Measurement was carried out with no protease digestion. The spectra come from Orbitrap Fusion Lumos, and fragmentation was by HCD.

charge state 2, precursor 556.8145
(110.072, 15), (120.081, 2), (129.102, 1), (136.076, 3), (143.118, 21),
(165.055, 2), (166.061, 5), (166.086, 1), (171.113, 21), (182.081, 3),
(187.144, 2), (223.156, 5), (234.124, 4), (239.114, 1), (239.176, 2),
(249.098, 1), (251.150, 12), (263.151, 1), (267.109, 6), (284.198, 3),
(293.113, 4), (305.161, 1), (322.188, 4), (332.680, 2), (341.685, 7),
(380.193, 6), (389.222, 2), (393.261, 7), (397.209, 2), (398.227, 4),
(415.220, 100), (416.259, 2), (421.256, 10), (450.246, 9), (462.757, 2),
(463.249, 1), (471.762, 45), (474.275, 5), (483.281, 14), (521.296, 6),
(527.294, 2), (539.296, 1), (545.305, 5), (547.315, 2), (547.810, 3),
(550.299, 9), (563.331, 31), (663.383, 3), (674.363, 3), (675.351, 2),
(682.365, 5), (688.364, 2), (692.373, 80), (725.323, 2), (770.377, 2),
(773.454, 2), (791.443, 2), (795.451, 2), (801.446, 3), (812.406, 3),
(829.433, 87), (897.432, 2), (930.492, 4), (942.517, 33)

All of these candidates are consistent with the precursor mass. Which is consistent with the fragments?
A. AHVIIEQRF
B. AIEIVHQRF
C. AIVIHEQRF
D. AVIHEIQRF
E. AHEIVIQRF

D, i.e. AVIHEIQRF. The counts of b and y ions that match are 9 for A, 7 for B, 10 for C, 17 for D and 9 for E.

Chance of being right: 0.99
Fragment annotation: 166.086 y1 | 322.188 y2 | 450.246 y3 | 563.331 y4 | 692.373 y5 | 829.433 y6 | 415.220 y6^2+ | 942.517 y7 | 471.762 y7^2+ | 521.296 y8^2+ | 171.113 b2 | 284.198 b3 | 421.256 b4 | 550.299 b5 | 663.383 b6 | 791.443 b7 | 474.275 b8^2+ | 305.161 y2-17 | 674.363 y5-18 | 675.351 y5-17 | 812.406 y6-17 | 462.757 y7-18^2+ | 463.249 y7-17^2+ | 143.118 a2 | 393.261 a4 | 547.810 precursor-18^2+ | 223.156 int(IH-28) | 239.114 int(HE-28) | 249.098 int(HE-18) | 251.150 int(IH) | 267.109 int(HE) | 380.193 int(IHE) | 527.294 int(EIQR) | 110.072 Imm-H | 120.081 Imm-F